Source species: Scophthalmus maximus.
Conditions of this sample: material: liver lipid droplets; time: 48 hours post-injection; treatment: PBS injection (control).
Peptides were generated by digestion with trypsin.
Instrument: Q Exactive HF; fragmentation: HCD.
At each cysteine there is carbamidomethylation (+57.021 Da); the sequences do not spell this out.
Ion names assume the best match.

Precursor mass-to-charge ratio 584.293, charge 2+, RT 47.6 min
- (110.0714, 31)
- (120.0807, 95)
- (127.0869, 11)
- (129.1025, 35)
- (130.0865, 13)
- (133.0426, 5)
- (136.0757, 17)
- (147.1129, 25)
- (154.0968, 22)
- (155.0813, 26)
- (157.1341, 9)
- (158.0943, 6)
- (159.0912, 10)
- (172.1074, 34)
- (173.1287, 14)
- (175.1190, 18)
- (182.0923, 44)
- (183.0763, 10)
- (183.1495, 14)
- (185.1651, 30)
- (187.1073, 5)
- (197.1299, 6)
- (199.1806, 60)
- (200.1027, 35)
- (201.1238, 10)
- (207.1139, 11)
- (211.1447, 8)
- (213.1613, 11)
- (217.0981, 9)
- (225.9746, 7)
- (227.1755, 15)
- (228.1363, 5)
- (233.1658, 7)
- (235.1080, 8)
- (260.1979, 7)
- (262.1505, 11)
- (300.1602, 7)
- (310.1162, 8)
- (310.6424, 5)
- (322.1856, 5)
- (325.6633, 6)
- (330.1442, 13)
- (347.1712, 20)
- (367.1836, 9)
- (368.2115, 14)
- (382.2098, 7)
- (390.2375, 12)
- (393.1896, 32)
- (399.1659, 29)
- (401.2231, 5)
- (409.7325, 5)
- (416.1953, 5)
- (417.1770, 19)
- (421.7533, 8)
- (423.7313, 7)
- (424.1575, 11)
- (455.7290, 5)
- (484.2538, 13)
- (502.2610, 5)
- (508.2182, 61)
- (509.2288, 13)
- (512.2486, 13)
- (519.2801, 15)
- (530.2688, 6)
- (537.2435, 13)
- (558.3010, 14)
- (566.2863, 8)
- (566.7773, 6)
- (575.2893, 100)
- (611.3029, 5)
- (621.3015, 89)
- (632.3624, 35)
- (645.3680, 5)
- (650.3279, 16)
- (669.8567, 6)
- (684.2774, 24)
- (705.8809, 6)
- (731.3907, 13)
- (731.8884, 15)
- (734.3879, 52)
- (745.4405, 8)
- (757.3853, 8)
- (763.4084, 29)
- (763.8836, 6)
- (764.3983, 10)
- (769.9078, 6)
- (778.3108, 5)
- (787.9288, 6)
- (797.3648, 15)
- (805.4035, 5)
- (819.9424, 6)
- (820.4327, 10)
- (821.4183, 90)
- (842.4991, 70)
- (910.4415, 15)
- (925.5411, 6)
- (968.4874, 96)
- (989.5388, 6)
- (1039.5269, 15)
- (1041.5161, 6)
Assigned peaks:
ion	m/z
y(1) +R	175.1190
y(2) +S	262.1505
y(3) +M	393.1896
y(4) +D	508.2182
y(5) +I	621.3015
y(6) +L	734.3879
y(7) +S	821.4183
y(8) +F	968.4874
y(9) +A	1039.5269
b(2) +QA	200.1027
b(3) +F	347.1712
y(1)-NH3	158.0943
b(2)-H2O	182.0923
b(2)-NH3	183.0763
b(3)-NH3	330.1442
b(4)-H2O	416.1953
b(4)-NH3	417.1770
b(7)-H2O	757.3853
a(2)	172.1074
p-H2O(2+)	575.2893
int(SL-CO)	173.1287
int(SL)	201.1238
int(FS-CO)	207.1139
int(FS-H2O)	217.0981
int(FS)	235.1080
immonium F	120.0807
Proposed peptides:
1. QAFSLIDMSR [confident, 99%]
Modified residues: none | Formula: C50H82N14O16S | Intensity explained: 49% | Precursor neutral mass: 1166.571 Da | Stretches of unproven order: none
Probable second peptide in the scan: LLDGHNLM[+15.9949]PLLEGSVK (3+, m/z 584.65): y(1) 147.1129, b(2) 227.1755, y(4) 390.2375, y(5) 519.2801, y(6) 632.3624, b(6) 650.3279, y(7) 745.4405, b(7) 763.4084, y(8) 842.4991, b(8) 910.4415, y(9) 989.5388